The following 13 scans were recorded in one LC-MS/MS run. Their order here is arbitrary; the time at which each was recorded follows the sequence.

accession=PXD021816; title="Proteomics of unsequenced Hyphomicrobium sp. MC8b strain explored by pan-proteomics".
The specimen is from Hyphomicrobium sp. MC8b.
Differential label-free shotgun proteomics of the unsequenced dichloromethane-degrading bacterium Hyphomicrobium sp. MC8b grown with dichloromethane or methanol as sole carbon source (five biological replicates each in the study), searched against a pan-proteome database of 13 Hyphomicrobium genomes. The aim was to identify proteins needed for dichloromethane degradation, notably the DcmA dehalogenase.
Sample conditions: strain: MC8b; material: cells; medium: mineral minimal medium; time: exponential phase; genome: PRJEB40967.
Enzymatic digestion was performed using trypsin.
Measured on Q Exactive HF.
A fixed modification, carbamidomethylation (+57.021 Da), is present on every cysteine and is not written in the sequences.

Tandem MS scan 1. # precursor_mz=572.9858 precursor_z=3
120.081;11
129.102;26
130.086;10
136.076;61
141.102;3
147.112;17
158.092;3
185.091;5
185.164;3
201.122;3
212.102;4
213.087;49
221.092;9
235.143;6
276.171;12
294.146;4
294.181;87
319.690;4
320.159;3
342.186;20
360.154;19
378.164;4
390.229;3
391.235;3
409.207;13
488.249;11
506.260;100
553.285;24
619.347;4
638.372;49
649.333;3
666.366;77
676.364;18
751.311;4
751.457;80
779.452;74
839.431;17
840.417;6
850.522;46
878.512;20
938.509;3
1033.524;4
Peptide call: NARPGGLLVYGIPDFK - 0.99
Ion assignments: imm(F) (120.081), y1-H2O (129.102), y1-NH3 (130.086), imm(Y) (136.076), y1 (147.112), a2 (158.092), int. PD-CO (185.091), int. PGG (212.102), int. PD (213.087), int. YG (221.092), y2-H2O (276.171), y2 (294.181), int. VYG (320.159), b3 (342.186), int. PDF (360.154), b8^2+ (390.229), y3 (409.207), y4-H2O (488.249), y4 (506.260), b6 (553.285), y5 (619.347), a7 (638.372), b7-NH3 (649.333), b7 (666.366), y6 (676.364), a8 (751.457), b8 (779.452), y7 (839.431), a9 (850.522), b9 (878.512)
RT (min): 71.6

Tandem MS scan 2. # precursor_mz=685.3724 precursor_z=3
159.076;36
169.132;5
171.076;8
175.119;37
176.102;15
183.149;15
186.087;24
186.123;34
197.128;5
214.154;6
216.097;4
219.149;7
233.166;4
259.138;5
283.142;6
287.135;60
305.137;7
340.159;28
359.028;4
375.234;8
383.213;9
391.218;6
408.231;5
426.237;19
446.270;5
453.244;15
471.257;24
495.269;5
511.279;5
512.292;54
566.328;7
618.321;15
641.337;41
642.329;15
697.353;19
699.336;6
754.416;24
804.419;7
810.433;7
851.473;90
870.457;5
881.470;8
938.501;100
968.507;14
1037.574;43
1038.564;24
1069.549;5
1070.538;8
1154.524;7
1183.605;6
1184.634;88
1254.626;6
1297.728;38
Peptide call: TGQIGDGKIFVSPIEHTVR - 0.99
Ion assignments: b2 (159.076), y1 (175.119), int. GQ (186.087), int. GK (186.123), a3 (259.138), b3 (287.135), y3 (375.234), y7^2+ (426.237), y4-NH3 (495.269), y4 (512.292), y5 (641.337), b13-NH3^2+ (642.329), y6 (754.416), y7 (851.473), b9 (870.457), y8 (938.501), y18-NH3^2+ (968.507), y9 (1037.574), y10 (1184.634), y11 (1297.728)
RT (min): 49.1

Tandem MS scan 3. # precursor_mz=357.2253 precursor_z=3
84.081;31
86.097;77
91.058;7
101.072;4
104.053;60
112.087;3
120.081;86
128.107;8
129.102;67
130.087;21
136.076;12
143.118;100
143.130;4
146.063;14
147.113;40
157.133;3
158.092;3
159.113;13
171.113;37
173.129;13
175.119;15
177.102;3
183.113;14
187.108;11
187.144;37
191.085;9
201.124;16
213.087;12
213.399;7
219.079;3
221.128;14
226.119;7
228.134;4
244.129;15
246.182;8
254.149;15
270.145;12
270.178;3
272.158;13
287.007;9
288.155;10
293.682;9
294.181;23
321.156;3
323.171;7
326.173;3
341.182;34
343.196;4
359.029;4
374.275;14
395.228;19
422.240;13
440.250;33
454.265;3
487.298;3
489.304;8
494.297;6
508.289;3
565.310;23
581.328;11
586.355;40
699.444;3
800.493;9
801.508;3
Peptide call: VAVTLPDKVK - 0.99
Ion assignments: imm(K-NH3) (84.081), imm(L/I) (86.097), y1-H2O (129.102), y1-NH3 (130.087), a2 (143.118), y1 (147.113), b2 (171.113), y2 (246.182), int. AVT-H2O (254.149), b3 (270.178), int. AVT (272.158), y5^2+ (293.682), int. LPD (326.173), int. PDK (341.182), int. DKV (343.196), y3 (374.275), int. PDKV (440.250), int. LPDK (454.265), y4 (489.304), y5 (586.355), y6 (699.444), y7 (800.493)
RT (min): 32.7

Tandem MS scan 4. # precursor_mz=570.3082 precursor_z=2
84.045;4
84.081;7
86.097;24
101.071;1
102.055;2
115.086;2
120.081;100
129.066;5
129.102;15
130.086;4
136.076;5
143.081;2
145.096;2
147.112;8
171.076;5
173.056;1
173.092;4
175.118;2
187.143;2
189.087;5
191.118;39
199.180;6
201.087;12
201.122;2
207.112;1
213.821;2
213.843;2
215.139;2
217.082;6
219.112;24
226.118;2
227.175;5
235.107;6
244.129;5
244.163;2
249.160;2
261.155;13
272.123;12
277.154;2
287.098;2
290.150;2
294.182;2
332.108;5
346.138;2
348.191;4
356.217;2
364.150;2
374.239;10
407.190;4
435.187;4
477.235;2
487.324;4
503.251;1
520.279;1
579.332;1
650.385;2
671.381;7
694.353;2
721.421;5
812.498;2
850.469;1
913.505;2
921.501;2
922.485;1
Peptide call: FAAEAYILNK - 0.99
Ion assignments: imm(E-H2O) (84.045), imm(K-NH3) (84.081), imm(L/I) (86.097), imm(E) (102.055), int. AA-CO (115.086), imm(F) (120.081), y1-H2O (129.102), y1-NH3 (130.086), imm(Y) (136.076), int. AA (143.081), y1 (147.112), int. AE-CO (173.092), a2 (191.118), int. IL-CO (199.180), int. AE (201.087), int. AY-CO (207.112), b2 (219.112), int. IL (227.175), int. AY (235.107), y2-NH3 (244.129), int. YI-CO (249.160), y2 (261.155), int. AAE (272.123), int. YI (277.154), b3 (290.150), int. EAY-H2O (346.138), int. AYI (348.191), int. EAY (364.150), y3 (374.239), int. AEAY (435.187), int. EAYI (477.235), y4 (487.324), y5 (650.385), y6 (721.421), y7 (850.469), y8 (921.501)
RT (min): 57.0

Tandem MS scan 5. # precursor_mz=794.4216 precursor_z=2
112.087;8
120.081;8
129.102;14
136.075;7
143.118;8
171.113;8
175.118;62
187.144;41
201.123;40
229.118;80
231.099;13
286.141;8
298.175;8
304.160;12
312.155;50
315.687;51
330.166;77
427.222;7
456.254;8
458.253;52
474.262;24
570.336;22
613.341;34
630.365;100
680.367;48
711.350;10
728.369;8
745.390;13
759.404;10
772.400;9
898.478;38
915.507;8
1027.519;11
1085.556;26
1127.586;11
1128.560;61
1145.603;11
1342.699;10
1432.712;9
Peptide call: VETITEGLDGLRER - 0.99
Ion assignments: imm(R-NH3) (112.087), int. GL-CO (143.118), int. GL (171.113), y1 (175.118), a2 (201.123), b2 (229.118), int. ET (231.099), int. GLD (286.141), y2 (304.160), b3-H2O (312.155), b3 (330.166), int. GLRE (456.254), y8^2+ (458.253), y5-NH3 (613.341), y5 (630.365), y12^2+ (680.367), y6-NH3 (728.369), y6 (745.390), y8-NH3 (898.478), y8 (915.507), y9-NH3 (1027.519), y10-H2O (1127.586), b11 (1128.560), y10 (1145.603), y12-NH3 (1342.699)
RT (min): 51.5

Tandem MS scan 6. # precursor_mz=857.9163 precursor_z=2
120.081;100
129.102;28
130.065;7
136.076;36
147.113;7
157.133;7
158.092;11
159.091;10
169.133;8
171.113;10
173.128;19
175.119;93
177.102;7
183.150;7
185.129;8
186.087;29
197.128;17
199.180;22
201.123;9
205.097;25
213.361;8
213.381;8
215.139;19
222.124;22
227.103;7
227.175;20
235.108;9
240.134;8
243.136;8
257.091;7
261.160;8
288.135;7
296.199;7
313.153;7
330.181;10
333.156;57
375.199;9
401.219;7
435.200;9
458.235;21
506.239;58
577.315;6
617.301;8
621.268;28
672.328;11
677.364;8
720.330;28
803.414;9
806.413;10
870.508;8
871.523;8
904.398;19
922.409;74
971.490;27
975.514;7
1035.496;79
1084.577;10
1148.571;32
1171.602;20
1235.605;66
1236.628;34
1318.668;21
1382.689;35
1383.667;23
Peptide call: FGQFSLLW[Oxidation]VDMAER - 0.99
Ion assignments: imm(F) (120.081), y1-NH3 (158.092), imm(W) (159.091), int. SL-CO (173.128), y1 (175.119), a2 (177.102), int. GQ (186.087), int. LL-CO (199.180), int. SL (201.123), b2 (205.097), int. LL (227.175), int. FS (235.108), b3 (333.156), y3 (375.199), y4 (506.239), y5 (621.268), y6 (720.330), y7-H2O (904.398), y7 (922.409), y8 (1035.496), y9 (1148.571), y10 (1235.605), y11 (1382.689)
RT (min): 84.0

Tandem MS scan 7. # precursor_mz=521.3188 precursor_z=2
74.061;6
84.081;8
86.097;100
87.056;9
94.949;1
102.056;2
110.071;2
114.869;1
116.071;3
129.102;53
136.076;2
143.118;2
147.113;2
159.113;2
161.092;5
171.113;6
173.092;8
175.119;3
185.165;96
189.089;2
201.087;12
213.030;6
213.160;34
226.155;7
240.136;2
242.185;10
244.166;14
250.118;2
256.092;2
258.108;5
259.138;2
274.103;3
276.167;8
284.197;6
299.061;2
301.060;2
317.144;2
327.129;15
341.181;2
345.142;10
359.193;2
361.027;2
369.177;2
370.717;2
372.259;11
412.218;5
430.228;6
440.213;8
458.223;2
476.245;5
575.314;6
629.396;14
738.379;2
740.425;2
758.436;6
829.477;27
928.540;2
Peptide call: IVAEGSIKPK - 0.99
Ion assignments: imm(K-NH3) (84.081), imm(L/I) (86.097), imm(E) (102.056), y1-H2O (129.102), int. VA-CO (143.118), y1 (147.113), int. VA (171.113), int. AE-CO (173.092), a2 (185.165), int. AE (201.087), b2 (213.160), y2-H2O (226.155), int. IK (242.185), y2 (244.166), int. EGS-H2O (256.092), int. AEG (258.108), int. EGS (274.103), b3 (284.197), int. AEGS (345.142), y7-H2O^2+ (370.717), y3 (372.259), y6 (629.396), y7-H2O (740.425), y7 (758.436), y8 (829.477), y9 (928.540)
RT (min): 15.6

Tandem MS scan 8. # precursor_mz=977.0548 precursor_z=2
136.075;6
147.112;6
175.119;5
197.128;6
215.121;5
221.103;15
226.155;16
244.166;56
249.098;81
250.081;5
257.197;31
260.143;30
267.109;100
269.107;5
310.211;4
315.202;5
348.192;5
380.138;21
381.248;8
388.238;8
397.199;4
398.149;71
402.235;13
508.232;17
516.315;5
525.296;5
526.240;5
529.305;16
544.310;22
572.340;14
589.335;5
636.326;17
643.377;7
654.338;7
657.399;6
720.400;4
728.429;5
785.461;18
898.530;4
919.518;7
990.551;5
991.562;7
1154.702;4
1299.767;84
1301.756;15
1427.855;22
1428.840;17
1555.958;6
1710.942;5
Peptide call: EHMKKPVIAYIAGLSAPK - 0.99
Ion assignments: imm(Y) (136.075), y1 (147.112), int. PV (197.128), y2-H2O (226.155), y2 (244.166), b2-H2O (249.098), int. KK (257.197), int. MK (260.143), b2 (267.109), int. HM (269.107), int. PVI (310.211), y3 (315.202), int. IAY (348.192), b3-H2O (380.138), int. PVIA (381.248), int. MKK (388.238), int. HMK (397.199), b3 (398.149), y4 (402.235), b4-H2O (508.232), int. HMKK (525.296), b4 (526.240), int. PVIAY (544.310), y6 (572.340), b5-H2O (636.326), y7 (643.377), b5 (654.338), int. PVIAYI (657.399), y9 (919.518), y13 (1299.767), y14 (1427.855), y15 (1555.958)
RT (min): 46.6

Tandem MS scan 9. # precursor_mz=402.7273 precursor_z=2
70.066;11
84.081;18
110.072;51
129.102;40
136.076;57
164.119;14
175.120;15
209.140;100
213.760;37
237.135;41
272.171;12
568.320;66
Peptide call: HVPQAPR - 0.90
Ion assignments: imm(P) (70.066), imm(H) (110.072), y1 (175.120), a2 (209.140), b2 (237.135), y2 (272.171), y5 (568.320)
RT (min): 7.4

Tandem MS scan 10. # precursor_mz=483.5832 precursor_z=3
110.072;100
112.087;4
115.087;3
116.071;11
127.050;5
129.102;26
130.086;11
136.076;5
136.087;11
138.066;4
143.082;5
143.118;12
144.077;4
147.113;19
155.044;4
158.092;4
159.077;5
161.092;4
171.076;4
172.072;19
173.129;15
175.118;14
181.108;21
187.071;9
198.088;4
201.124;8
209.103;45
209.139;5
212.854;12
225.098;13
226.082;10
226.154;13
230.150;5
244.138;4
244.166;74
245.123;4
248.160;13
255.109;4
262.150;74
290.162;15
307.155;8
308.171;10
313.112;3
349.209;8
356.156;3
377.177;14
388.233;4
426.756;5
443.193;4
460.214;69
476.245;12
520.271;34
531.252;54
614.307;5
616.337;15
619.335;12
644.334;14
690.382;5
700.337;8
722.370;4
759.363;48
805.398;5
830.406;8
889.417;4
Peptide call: RSTDALDAVGNTTK - 0.99
Ion assignments: imm(R-NH3) (112.087), y2-NH3^2+ (116.071), y1-H2O (129.102), y1-NH3 (130.086), y1 (147.113), y2-H2O (230.150), b2 (244.138), y2 (248.160), y3 (349.209), b4-NH3 (443.193), b4 (460.214), y5 (520.271), b5 (531.252), a6 (616.337), y6 (619.335), b6 (644.334), y7 (690.382), b7 (759.363), y8 (805.398), b8 (830.406)
RT (min): 24.4

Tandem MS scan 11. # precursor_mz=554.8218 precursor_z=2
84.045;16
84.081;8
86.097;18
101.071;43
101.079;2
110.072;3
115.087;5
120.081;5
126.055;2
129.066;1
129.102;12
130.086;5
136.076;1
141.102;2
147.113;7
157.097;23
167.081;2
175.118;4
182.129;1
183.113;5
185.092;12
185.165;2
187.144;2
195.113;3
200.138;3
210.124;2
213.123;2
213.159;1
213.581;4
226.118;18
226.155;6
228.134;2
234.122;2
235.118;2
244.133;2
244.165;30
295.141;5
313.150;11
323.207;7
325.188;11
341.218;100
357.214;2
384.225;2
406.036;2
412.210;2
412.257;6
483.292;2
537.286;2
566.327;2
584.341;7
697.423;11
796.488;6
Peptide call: SPQVITAAPPK - 0.99
Ion assignments: imm(Q-NH3) (84.045), imm(K-NH3) (84.081), imm(L/I) (86.097), imm(Q) (101.071), y1-H2O (129.102), y1-NH3 (130.086), y1 (147.113), a2 (157.097), b2-H2O (167.081), b2 (185.092), int. VI-CO (185.165), int. PP (195.113), int. QV-CO (200.138), int. VI (213.159), int. PQ (226.118), y2-H2O (226.155), int. QV (228.134), y2 (244.165), b3-H2O (295.141), b3 (313.150), y3-H2O (323.207), int. PQV (325.188), y3 (341.218), int. ITAA (357.214), y4 (412.257), y5 (483.292), y6-H2O (566.327), y6 (584.341), y7 (697.423), y8 (796.488)
RT (min): 30.1

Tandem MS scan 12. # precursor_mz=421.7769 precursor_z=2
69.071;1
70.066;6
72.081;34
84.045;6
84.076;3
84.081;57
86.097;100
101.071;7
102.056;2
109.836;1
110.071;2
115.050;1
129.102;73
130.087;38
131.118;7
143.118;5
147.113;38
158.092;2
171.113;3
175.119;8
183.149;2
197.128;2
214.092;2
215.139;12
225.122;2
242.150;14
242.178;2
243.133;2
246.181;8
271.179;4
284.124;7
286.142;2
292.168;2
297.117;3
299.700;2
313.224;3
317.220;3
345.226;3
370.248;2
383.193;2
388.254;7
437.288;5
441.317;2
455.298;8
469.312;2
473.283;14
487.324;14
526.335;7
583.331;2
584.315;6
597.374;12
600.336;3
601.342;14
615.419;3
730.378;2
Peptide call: GGLKVAAVK - 0.99
Ion assignments: imm(V) (72.081), imm(K-NH3) (84.081), imm(L/I) (86.097), b2 (115.050), y1-H2O (129.102), y1-NH3 (130.087), int. GL-CO (143.118), y1 (147.113), int. GL (171.113), int. VAA (242.150), y2 (246.181), y6-NH3^2+ (299.700), y3 (317.220), y4-H2O (370.248), y4 (388.254), b5-H2O (437.288), b5 (455.298), y5 (487.324), b6 (526.335), b7 (597.374), y6 (615.419)
RT (min): 15.3

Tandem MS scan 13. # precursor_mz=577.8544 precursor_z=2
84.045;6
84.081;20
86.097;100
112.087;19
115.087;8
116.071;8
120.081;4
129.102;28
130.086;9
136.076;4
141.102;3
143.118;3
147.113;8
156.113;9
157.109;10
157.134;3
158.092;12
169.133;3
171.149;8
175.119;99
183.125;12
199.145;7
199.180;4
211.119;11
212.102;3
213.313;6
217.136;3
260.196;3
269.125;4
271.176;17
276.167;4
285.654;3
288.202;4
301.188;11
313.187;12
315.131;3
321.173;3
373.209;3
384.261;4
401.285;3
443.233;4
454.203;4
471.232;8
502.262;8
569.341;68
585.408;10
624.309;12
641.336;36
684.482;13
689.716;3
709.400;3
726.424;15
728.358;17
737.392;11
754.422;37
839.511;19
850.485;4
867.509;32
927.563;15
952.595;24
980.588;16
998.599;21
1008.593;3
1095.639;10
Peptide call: RANEVAIILR - 0.99
Ion assignments: imm(E-H2O) (84.045), imm(L/I) (86.097), imm(R-NH3) (112.087), y1-H2O (157.109), y1-NH3 (158.092), y1 (175.119), b2-NH3 (211.119), y2-NH3 (271.176), b5^2+ (285.654), y2 (288.202), int. ANE (315.131), b6^2+ (321.173), y3-NH3 (384.261), y3 (401.285), a4 (443.233), b4-NH3 (454.203), b4 (471.232), prec-NH3^2+ (569.341), y5 (585.408), b6-NH3 (624.309), b6 (641.336), y6 (684.482), a7 (726.424), b7-NH3 (737.392), b7 (754.422), a8 (839.511), b8-NH3 (850.485), b8 (867.509), y8 (927.563), a9 (952.595), b9 (980.588), y9 (998.599)
RT (min): 39.0